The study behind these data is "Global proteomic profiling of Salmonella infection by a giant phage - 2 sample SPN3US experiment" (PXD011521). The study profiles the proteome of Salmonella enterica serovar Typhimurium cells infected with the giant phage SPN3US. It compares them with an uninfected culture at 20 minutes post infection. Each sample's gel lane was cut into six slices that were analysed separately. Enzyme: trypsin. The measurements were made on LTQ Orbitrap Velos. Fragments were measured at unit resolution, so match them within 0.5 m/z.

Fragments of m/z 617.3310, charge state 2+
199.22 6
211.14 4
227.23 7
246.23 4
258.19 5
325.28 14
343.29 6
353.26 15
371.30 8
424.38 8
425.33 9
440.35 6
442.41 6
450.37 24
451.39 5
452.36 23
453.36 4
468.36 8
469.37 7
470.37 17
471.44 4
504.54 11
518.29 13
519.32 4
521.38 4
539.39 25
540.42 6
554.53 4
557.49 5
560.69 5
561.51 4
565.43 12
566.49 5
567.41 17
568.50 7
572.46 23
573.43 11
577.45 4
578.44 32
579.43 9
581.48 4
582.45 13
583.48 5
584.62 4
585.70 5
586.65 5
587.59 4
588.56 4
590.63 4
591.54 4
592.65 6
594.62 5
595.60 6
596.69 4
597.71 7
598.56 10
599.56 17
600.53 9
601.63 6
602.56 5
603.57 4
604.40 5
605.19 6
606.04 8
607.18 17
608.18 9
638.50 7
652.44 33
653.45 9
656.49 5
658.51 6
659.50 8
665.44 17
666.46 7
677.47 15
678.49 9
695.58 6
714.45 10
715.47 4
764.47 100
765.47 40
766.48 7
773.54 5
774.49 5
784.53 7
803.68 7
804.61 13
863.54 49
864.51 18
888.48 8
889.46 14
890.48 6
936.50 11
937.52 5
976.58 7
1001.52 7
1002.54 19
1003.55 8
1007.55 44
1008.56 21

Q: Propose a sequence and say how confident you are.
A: EGAIVSVQGFAR - 99%

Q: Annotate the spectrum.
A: y2 (246.23), b3 (258.19), a4 (343.29), b4-H2O (353.26), b4 (371.30), a5 (442.41), y4 (450.37), y4 iso1 (451.39), b5-H2O (452.36), b5 (470.37), b5 iso1 (471.44), b6-H2O (539.39), b6-H2O iso1 (540.42), b6 (557.49), y5 (578.44), y5 iso1 (579.43), b7-H2O (638.50), b7 (656.49), y6 (677.47), y7 (764.47), y7 iso1 (765.47), b8 (784.53), y8 (863.54), y8 iso1 (864.51), y9 (976.58)

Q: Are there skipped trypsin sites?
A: Zero.

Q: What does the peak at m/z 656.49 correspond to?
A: The peak at m/z 656.49 belongs to b7, i.e. the first 7 residues (EGAIVSV), charge 1+.